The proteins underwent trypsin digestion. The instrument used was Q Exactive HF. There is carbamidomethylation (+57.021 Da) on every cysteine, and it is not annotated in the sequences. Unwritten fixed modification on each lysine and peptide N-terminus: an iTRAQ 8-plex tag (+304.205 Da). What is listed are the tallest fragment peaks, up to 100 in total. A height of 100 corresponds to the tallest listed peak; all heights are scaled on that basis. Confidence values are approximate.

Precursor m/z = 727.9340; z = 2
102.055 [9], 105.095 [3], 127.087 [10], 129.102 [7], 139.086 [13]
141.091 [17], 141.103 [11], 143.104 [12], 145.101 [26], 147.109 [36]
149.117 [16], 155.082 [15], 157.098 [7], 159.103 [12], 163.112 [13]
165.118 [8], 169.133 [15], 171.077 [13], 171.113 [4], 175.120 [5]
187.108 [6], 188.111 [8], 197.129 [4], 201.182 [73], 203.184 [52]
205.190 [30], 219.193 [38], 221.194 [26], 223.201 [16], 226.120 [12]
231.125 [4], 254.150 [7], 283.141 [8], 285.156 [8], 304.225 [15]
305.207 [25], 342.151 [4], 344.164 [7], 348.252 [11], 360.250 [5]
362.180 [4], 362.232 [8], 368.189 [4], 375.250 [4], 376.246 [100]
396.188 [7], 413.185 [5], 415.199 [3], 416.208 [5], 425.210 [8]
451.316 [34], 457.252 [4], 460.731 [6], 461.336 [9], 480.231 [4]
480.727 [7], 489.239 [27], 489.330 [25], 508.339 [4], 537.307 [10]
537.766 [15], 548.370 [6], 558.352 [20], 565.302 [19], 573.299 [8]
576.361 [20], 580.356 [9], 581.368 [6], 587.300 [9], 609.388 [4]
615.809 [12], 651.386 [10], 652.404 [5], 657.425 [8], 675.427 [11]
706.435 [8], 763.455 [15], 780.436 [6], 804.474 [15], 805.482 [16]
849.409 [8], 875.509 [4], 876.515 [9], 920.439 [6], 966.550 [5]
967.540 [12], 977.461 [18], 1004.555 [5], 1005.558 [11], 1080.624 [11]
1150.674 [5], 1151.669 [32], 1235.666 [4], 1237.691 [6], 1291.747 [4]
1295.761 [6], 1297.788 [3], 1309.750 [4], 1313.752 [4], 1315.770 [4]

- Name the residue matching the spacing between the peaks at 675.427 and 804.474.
  Delta = 129.047; match: glutamate (E) (residue mass 129.043).

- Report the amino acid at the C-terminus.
  K, lysine.

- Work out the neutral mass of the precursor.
  1453.853 Da, obtained as 2 × (m/z − 1.00728).

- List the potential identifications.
  ALSVEAEK - 99%

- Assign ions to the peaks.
  451.316 y(1) +K, 580.356 y(2) +E, 651.386 y(3) +A, 780.436 y(4) +E, 966.550 y(6) +SV, 376.246 b(1) +A, 489.330 b(2) +L, 576.361 b(3) +S, 675.427 b(4) +V, 804.474 b(5) +E, 875.509 b(6) +A, 1004.555 b(7) +E, 558.352 b(3)-H2O, 657.425 b(4)-H2O, 348.252 a(1), 461.336 a(2), 548.370 a(3), 102.055 immonium E, 805.482 b(5) isotope

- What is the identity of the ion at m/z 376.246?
  The peak at m/z 376.246 comes from b(1), that is, the first residue (A), charge 1+.

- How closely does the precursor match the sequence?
  That is an error of -4.6 ppm, since the calculated m/z is 727.9374.